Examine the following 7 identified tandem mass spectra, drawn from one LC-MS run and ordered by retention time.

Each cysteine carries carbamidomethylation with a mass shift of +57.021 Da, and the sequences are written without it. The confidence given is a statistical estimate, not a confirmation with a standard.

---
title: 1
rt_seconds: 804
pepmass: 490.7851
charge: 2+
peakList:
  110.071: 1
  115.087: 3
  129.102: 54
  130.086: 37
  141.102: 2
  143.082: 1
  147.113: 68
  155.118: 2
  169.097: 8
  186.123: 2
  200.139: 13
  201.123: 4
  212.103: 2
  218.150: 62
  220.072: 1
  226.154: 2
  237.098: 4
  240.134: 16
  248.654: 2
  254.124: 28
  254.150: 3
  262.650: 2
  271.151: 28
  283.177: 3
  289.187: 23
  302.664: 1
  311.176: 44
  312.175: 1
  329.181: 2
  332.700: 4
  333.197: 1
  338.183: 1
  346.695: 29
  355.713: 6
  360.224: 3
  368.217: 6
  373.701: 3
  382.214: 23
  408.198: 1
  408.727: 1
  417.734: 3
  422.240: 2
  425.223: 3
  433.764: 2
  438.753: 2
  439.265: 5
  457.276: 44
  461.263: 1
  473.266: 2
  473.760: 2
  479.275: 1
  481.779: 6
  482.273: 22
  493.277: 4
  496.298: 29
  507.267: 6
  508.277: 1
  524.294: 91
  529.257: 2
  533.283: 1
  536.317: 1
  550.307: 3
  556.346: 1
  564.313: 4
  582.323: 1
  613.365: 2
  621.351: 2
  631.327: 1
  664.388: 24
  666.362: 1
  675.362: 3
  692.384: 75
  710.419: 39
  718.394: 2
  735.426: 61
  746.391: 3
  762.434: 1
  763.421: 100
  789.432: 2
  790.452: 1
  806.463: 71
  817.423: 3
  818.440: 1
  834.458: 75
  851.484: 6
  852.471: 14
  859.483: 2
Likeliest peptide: NRPGVPAAAK
Chance of being right: 0.99
Close rivals: none found
Elemental formula: C42H73N15O12
Stretches of unproven order: none
Identified fragments:
115.087 → internal-AA-CO
129.102 → y1-H2O
130.086 → y1-NH3
141.102 → internal-PA-CO
143.082 → internal-AA
147.113 → y1
169.097 → internal-PA
200.139 → y2-H2O
201.123 → y2-NH3
218.150 → y2
240.134 → internal-PAA
254.124 → b2-NH3
254.150 → internal-PGV
262.650 → b5++
271.151 → b2
289.187 → y3
302.664 → b6-NH3++
311.176 → b6++
338.183 → b7-NH3++
346.695 → b7++
355.713 → y8++
360.224 → y4
373.701 → b8-NH3++
382.214 → b8++
408.198 → b4-NH3
408.727 → b9-H2O++
417.734 → b9++
422.240 → internal-PGVPA
425.223 → b4
433.764 → y9++
457.276 → y5
481.779 → prec-H2O++
482.273 → prec-NH3++
493.277 → internal-PGVPAA
496.298 → a5
507.267 → b5-NH3
524.294 → b5
556.346 → y6
613.365 → y7
621.351 → b6
664.388 → a7
675.362 → b7-NH3
692.384 → b7
710.419 → y8
735.426 → a8
746.391 → b8-NH3
763.421 → b8
806.463 → a9
834.458 → b9

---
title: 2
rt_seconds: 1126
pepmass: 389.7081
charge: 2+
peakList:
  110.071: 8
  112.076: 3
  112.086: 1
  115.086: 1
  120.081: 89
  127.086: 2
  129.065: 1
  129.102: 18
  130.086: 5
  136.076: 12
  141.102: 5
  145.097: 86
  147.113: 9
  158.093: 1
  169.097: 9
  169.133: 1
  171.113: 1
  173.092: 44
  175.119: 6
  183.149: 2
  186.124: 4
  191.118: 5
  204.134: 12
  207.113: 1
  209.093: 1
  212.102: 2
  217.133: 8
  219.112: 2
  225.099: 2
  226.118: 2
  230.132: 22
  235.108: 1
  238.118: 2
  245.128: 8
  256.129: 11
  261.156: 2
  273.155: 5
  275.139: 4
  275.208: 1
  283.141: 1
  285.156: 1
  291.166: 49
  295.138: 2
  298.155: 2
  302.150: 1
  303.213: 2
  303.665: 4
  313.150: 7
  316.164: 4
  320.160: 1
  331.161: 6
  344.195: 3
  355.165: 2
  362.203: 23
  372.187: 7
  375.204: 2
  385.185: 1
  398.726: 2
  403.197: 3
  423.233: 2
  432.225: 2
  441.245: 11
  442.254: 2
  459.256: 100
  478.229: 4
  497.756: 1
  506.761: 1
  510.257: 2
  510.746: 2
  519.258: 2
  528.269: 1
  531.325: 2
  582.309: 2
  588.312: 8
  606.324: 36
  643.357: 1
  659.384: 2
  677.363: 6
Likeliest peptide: TAFPASGK
Chance of being right: 0.99
Close rivals: none found
Elemental formula: C35H55N9O11
Stretches of unproven order: none
Identified fragments:
120.081 → F immonium
129.102 → y1-H2O
130.086 → y1-NH3
141.102 → internal-PA-CO
145.097 → a2
147.113 → y1
169.097 → internal-PA
173.092 → b2
186.124 → y2-H2O
191.118 → internal-AF-CO
204.134 → y2
217.133 → internal-FP-CO
219.112 → internal-AF
230.132 → y5++
238.118 → internal-PAS-H2O
245.128 → internal-FP
256.129 → internal-PAS
273.155 → y3-H2O
291.166 → y3
302.150 → b3-H2O
303.665 → y6++
313.150 → internal-PASG
316.164 → internal-AFP
320.160 → b3
344.195 → y4-H2O
362.203 → y4
403.197 → internal-FPAS
441.245 → y5-H2O
459.256 → y5
588.312 → y6-H2O
606.324 → y6
677.363 → y7

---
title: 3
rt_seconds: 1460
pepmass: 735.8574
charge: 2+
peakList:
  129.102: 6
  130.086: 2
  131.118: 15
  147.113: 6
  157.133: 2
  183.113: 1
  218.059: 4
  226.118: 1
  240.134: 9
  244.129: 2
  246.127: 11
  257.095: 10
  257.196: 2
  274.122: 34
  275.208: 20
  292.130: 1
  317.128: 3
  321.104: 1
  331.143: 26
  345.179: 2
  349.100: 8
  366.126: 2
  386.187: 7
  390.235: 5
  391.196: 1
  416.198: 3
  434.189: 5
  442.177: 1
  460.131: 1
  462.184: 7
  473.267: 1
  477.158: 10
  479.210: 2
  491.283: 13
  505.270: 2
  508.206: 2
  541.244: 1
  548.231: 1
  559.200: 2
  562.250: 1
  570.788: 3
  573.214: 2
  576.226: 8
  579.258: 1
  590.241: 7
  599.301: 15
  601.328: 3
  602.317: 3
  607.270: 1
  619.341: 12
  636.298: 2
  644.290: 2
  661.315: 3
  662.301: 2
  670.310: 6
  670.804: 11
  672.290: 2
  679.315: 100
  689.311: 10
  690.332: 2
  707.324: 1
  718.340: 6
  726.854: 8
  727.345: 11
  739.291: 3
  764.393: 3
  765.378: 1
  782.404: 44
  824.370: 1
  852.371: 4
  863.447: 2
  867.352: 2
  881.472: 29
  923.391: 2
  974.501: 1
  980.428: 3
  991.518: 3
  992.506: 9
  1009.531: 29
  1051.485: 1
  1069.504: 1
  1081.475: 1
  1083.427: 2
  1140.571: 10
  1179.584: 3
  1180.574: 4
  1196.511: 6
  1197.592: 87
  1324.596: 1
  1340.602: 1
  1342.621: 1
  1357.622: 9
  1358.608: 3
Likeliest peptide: ICGMQVYQTDKK
Chance of being right: 0.99
Close rivals: none found
Elemental formula: C62H103N17O20S2
Stretches of unproven order: none
Identified fragments:
129.102 → y1-H2O
130.086 → y1-NH3
147.113 → y1
218.059 → internal-CG
244.129 → internal-DK
246.127 → a2
257.196 → y2-H2O
274.122 → b2
275.208 → y2
292.130 → internal-YQ
317.128 → internal-GMQ
331.143 → b3
345.179 → internal-TDK
349.100 → internal-CGM
390.235 → y3
391.196 → internal-QVY
416.198 → internal-GMQV
434.189 → a4
462.184 → b4
473.267 → y4-H2O
477.158 → internal-CGMQ
491.283 → y4
505.270 → y8++
508.206 → internal-YQTD
562.250 → a5
570.788 → y9++
573.214 → b5-NH3
590.241 → b5
599.301 → y10++
601.328 → y5-H2O
602.317 → y5-NH3
619.341 → y5
661.315 → a6
670.310 → y11-H2O++
670.804 → y11-NH3++
672.290 → b6-NH3
679.315 → y11++
689.311 → b6
726.854 → prec-H2O++
727.345 → prec-NH3++
764.393 → y6-H2O
765.378 → y6-NH3
782.404 → y6
852.371 → b7
881.472 → y7
980.428 → b8
991.518 → y8-H2O
992.506 → y8-NH3
1009.531 → y8
1081.475 → b9
1140.571 → y9
1179.584 → y10-H2O
1180.574 → y10-NH3
1196.511 → b10
1197.592 → y10
1324.596 → b11
1340.602 → y11-NH3
1357.622 → y11

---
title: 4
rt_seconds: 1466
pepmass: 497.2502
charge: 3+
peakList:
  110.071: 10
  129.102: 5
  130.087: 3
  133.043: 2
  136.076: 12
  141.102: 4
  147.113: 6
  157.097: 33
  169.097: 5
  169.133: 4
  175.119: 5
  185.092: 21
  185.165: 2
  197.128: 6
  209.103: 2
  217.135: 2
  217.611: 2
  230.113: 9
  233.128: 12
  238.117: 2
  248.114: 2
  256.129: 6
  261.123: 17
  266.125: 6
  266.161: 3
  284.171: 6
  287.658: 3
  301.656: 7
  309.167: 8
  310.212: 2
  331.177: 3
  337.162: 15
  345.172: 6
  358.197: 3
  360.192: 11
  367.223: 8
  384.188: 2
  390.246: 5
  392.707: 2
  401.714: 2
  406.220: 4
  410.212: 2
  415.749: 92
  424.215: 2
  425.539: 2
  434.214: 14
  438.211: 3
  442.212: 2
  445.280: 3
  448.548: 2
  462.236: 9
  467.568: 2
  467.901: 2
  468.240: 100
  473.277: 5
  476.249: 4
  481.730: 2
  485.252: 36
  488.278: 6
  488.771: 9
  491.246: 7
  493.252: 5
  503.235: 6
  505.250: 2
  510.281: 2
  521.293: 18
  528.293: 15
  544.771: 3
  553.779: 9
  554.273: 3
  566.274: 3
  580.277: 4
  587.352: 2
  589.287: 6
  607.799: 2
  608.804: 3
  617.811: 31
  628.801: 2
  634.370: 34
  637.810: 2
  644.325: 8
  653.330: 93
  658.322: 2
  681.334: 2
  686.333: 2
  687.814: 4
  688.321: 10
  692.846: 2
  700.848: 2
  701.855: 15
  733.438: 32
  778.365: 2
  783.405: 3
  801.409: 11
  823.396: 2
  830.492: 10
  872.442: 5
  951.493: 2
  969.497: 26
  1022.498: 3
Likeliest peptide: SPAGAHPALCPFHK
Chance of being right: 0.99
Close rivals: none found
Elemental formula: C67H100N20O17S
Stretches of unproven order: G4-A5, P11-F12
Identified fragments:
110.071 → H immonium
129.102 → y1-H2O
130.087 → y1-NH3
133.043 → C(cam) immonium
147.113 → y1
157.097 → a2
185.092 → b2
238.117 → b3-H2O
256.129 → b3
266.125 → internal-GAH
266.161 → y2-H2O
284.171 → y2
337.162 → internal-AGAH
345.172 → b8++
384.188 → b5
392.707 → b9-H2O++
401.714 → b9++
434.214 → internal-PAGAH
442.212 → internal-PALC
468.240 → y13+++
481.730 → b10++
485.252 → y8++
491.246 → prec-H2O+++
503.235 → b6-H2O
510.281 → y4-H2O
528.293 → y4
553.779 → y9++
617.811 → y11++
653.330 → y12++
686.333 → internal-PALCPF
688.321 → y5
701.855 → y13++
801.409 → y6
872.442 → y7
969.497 → y8
Probably co-isolated: YPVIMSKR, charge 2, m/z 497.28; its peaks: y1 175.119, b2 261.123, b3 360.192, y3 390.246, b4 473.277, y5 634.370, y6 733.438, y7 830.492

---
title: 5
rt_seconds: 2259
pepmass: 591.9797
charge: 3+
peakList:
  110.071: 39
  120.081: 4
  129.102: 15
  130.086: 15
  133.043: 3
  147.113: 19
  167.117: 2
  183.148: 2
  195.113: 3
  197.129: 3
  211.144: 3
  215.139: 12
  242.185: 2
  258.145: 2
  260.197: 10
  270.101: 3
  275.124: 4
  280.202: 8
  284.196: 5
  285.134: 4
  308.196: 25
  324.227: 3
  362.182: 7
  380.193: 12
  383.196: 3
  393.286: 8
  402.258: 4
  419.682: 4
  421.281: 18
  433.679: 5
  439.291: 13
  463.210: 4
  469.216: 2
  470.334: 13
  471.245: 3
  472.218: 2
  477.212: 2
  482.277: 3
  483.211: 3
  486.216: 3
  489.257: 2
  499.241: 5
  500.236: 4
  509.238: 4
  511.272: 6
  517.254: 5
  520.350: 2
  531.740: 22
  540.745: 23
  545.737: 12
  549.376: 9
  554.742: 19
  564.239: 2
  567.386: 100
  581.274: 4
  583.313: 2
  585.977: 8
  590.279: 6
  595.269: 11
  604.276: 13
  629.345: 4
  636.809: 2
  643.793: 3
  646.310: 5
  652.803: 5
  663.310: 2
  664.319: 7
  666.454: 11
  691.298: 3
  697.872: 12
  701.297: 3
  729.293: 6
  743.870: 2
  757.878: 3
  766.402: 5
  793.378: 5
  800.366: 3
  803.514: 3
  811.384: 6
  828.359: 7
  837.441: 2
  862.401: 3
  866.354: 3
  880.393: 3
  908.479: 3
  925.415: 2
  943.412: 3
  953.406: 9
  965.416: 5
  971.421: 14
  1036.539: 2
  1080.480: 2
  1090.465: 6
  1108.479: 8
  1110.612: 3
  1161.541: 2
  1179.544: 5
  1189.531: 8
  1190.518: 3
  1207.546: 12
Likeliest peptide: EIHHFFCHVPPLLK
Chance of being right: 0.99
Close rivals: none found
Elemental formula: C85H124N22O18S
Stretches of unproven order: E1-I2, P11-L12
Identified fragments:
110.071 → H immonium
120.081 → F immonium
129.102 → y1-H2O
130.086 → y1-NH3
133.043 → C(cam) immonium
147.113 → y1
167.117 → internal-PP-CO
183.148 → internal-PL-CO
195.113 → internal-PP
197.129 → internal-VP
211.144 → internal-PL
215.139 → a2
242.185 → y2-H2O
260.197 → y2
275.124 → internal-HH
284.196 → y5++
285.134 → internal-HF
308.196 → internal-PPL
324.227 → internal-PLL
362.182 → b3-H2O
380.193 → b3
402.258 → y7++
421.281 → internal-PPLL
470.334 → y4
477.212 → b7-H2O++
482.277 → y8++
486.216 → b7++
489.257 → a4
499.241 → b4-H2O
511.272 → y12+++
517.254 → b4
545.737 → b8-H2O++
554.742 → b8++
567.386 → y5
585.977 → prec-H2O+++
595.269 → b9-H2O++
604.276 → b9++
629.345 → y10++
643.793 → b10-H2O++
646.310 → b5-H2O
652.803 → b10++
664.319 → b5
666.454 → y6
697.872 → y11++
757.878 → b12++
766.402 → y12++
793.378 → b6-H2O
803.514 → y7
811.384 → b6
953.406 → b7-H2O
971.421 → b7
1080.480 → a8
1090.465 → b8-H2O
1108.479 → b8
1110.612 → y9
1179.544 → a9
1189.531 → b9-H2O
1207.546 → b9

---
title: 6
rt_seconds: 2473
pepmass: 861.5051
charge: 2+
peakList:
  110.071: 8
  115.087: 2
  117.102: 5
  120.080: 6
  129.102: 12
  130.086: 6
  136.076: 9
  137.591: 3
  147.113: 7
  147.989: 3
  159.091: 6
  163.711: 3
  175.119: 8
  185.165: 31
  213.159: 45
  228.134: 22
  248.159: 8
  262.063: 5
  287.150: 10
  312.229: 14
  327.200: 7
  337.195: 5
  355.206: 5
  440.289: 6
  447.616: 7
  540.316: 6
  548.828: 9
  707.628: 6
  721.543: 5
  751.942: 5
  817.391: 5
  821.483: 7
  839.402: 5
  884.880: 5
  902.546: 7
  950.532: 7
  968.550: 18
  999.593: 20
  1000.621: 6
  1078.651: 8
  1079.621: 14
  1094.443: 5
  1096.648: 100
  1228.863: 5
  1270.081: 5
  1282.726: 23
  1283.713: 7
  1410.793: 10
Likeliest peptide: LVVQWPPGRLQTVTK
Chance of being right: 0.99
Close rivals: none found
Elemental formula: C80H132N22O20
Stretches of unproven order: L1-V2, G8-V13
Identified fragments:
129.102 → y1-H2O
130.086 → y1-NH3
147.113 → y1
159.091 → W immonium
185.165 → a2
213.159 → b2
228.134 → internal-VQ
248.159 → y2
312.229 → b3
440.289 → b4
540.316 → y10-NH3++
548.828 → y10++
902.546 → y8
999.593 → y9
1078.651 → y10-H2O
1079.621 → y10-NH3
1096.648 → y10
1282.726 → y11
1410.793 → y12

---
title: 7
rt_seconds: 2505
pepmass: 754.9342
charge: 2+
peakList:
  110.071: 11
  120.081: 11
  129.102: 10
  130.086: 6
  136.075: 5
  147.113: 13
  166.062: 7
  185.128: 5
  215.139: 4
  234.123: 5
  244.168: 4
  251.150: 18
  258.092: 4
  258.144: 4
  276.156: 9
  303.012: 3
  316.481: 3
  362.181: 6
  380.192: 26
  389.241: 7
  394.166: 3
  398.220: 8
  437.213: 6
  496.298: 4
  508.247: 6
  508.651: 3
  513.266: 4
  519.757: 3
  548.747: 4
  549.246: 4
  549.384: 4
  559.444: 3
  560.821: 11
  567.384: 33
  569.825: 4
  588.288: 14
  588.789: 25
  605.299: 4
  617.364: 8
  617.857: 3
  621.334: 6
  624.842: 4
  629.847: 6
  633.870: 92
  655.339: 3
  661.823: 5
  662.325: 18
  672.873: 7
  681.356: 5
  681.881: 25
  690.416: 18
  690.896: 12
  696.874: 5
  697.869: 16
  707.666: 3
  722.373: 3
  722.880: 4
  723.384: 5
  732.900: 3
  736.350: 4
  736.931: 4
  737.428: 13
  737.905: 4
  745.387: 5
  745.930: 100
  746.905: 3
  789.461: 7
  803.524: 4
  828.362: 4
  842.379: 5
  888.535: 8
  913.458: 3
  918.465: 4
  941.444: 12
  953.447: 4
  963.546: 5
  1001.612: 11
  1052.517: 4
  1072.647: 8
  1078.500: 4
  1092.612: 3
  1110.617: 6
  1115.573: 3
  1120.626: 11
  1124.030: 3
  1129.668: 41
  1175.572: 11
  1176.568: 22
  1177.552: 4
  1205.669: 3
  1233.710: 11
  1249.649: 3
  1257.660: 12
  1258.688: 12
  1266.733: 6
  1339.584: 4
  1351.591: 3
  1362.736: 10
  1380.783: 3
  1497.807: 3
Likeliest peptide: EIHGAIVRMLLEK
Chance of being right: 0.99
Close rivals: none found
Elemental formula: C67H117N19O18S
Stretches of unproven order: R8-L10
Identified fragments:
110.071 → H immonium
129.102 → y1-H2O
130.086 → y1-NH3
147.113 → y1
185.128 → internal-AI
215.139 → a2
251.150 → internal-IH
258.144 → y2-H2O
276.156 → y2
362.181 → b3-H2O
380.192 → b3
389.241 → y3
437.213 → b4
508.247 → b5
560.821 → b10++
617.364 → b11++
621.334 → b6
633.870 → y11++
672.873 → b12-H2O++
681.881 → b12++
690.416 → y12++
745.930 → prec-H2O++
789.461 → y6
888.535 → y7
1001.612 → y8
1072.647 → y9
1120.626 → b10
1129.668 → y10
1233.710 → b11
1266.733 → y11
1362.736 → b12

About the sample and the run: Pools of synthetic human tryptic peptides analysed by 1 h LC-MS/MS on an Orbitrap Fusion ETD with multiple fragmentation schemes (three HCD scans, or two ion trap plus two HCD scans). Recorded for this sample: run type: standard. Dissociation method: HCD. Source: synthetic peptides.